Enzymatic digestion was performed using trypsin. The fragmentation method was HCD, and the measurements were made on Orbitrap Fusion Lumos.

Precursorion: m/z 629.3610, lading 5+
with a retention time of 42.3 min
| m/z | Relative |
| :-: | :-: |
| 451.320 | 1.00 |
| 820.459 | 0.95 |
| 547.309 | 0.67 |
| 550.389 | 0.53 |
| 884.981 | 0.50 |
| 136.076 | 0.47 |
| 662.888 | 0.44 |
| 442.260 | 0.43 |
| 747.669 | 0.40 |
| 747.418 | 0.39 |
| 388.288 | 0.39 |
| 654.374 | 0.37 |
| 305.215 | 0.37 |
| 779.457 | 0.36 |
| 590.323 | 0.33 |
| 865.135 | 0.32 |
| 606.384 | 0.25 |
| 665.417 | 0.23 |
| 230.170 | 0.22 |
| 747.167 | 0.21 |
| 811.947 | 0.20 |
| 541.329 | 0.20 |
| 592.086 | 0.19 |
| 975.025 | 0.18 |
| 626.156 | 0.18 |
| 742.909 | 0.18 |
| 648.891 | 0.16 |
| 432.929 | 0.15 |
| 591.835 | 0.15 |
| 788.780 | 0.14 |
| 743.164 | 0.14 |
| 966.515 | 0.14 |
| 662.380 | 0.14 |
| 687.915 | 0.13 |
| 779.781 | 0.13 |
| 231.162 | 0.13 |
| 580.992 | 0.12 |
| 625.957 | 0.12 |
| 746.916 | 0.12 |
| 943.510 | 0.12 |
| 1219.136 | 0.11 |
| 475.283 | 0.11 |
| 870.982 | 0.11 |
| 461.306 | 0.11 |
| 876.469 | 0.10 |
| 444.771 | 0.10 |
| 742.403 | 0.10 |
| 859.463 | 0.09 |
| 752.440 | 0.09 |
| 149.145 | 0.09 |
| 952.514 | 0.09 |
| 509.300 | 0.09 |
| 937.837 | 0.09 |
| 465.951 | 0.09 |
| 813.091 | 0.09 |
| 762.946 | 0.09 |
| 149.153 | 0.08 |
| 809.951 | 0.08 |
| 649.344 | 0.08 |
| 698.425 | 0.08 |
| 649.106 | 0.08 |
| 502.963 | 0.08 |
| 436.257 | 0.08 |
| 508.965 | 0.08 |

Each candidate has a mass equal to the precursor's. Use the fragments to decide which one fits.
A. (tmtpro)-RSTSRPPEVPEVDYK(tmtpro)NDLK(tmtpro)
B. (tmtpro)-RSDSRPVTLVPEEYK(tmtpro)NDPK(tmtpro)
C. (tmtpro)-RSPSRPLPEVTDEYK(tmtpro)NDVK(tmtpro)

C, sequence (tmtpro)-RSPSRPLPEVTDEYK(tmtpro)NDVK(tmtpro). Count of matched b and y ions: 6 for A, 3 for B and 22 for C.

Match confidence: 0.99
Matched peaks: [(451.320, "y1"), (550.389, "y2"), (665.417, "y3"), (779.457, "y4"), (606.384, "y5++"), (687.915, "y6++"), (752.440, "y7++"), (809.951, "y8++"), (231.162, "b1++"), (444.771, "b5++"), (662.888, "b9++"), (442.260, "b9+++"), (475.283, "b10+++"), (762.946, "b11++"), (508.965, "b11+++"), (820.459, "b12++"), (547.309, "b12+++"), (884.981, "b13++"), (590.323, "b13+++"), (966.515, "b14++"), (788.780, "b15+++"), (865.135, "b17+++"), (436.257, "b5-NH3++"), (541.329, "b7-NH3++"), (654.374, "b9-NH3++"), (811.947, "b12-NH3++"), (876.469, "b13-NH3++"), (625.957, "precursor-NH3^5"), (662.380, "internal K(tmtpro)ND"), (136.076, "imm. Y"), (305.215, "intact tag"), (509.300, "b11+++ isotope"), (626.156, "precursor-NH3^5 isotope")]